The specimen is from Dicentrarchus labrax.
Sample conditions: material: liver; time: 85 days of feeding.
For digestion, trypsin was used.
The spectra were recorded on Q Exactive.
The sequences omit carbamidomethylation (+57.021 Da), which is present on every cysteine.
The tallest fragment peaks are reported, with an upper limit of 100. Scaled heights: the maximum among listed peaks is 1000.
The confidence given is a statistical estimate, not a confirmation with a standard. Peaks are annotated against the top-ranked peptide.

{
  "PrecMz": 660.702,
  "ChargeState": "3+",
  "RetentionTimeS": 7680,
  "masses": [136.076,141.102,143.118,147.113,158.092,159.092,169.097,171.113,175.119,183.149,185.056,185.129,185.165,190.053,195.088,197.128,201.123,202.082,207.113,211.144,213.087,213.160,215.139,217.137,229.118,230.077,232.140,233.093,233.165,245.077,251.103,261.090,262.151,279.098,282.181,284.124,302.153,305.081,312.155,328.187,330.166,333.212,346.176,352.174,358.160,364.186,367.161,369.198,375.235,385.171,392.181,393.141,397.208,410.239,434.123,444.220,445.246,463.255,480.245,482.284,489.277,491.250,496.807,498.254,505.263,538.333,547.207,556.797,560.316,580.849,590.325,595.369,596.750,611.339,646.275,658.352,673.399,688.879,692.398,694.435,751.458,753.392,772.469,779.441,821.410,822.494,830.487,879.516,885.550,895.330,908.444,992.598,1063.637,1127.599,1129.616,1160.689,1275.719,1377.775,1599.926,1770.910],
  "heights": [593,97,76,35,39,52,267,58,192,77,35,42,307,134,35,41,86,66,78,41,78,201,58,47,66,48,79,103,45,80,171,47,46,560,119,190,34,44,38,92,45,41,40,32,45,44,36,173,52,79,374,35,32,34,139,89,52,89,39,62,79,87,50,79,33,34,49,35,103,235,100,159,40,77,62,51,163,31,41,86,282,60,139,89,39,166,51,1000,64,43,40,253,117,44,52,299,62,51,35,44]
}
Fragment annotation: 175.12 is y1 +R, 369.20 is y3 +GH, 482.28 is y4 +L, 595.37 is y5 +L, 694.44 is y6 +V, 751.46 is y7 +G, 822.49 is y8 +A, 879.52 is y9 +G, 992.60 is y10 +I, 496.81 is y10 2+, 1063.64 is y11 +A, 1160.69 is y12 +P, 580.85 is y12 2+, 1275.72 is y13 +D, 688.88 is y14 2+ +T, 279.10 is b2 +YD, 392.18 is b3 +L, 491.25 is b4 +V, 158.09 is y1-NH3, 352.17 is y3-NH3, 261.09 is b2-H2O, 251.10 is a2, 364.19 is a3, 463.26 is a4, 141.10 is internal-PA-CO, 143.12 is internal-IG-CO, 169.10 is internal-PA, 171.11 is internal-IG, 185.13 is internal-AI, 185.17 is internal-LV-CO, 195.09 is internal-GH, 197.13 is internal-LT-H2O, 201.12 is internal-DL-CO, 213.09 is internal-DP, 213.16 is internal-LV, 215.14 is internal-LT, 229.12 is internal-DL, 282.18 is internal-PAI, 284.12 is internal-DPA, 312.16 is internal-LTD-H2O, 328.19 is internal-DLV, 330.17 is internal-LTD, 385.17 is internal-TDPA, 397.21 is internal-DPAI, 410.24 is internal-PAIGA, 136.08 is imm Y
Ranked matches: {"YDLVLTDPAIGAGVLLGHR": "high"}
PTMs: none | Elemental formula: C90H146N24O26 | Intensity explained: 69% | Protein match: UDP-glucuronosyltransferase (LOC127376571, A0A8P4K1H8) | Location: 145-163